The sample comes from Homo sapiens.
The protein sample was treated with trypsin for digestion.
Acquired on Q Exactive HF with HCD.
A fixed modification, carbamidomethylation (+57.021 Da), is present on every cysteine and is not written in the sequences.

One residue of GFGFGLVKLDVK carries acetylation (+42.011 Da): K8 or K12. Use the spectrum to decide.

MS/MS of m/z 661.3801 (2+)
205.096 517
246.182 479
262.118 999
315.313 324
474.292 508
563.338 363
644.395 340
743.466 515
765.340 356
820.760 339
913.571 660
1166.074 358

With the modification at K8, the peptide reads GFGFGLVK[Acetyl]LDVK. The modification must be on K8, not on K12, to fit y2 at 246.182 and y4 at 474.292.

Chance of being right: 99%
Interpreted peaks:
b3 262.118
y8 913.571
b2 205.096
y6 743.466
y4 474.292
y2 246.182
y5 644.395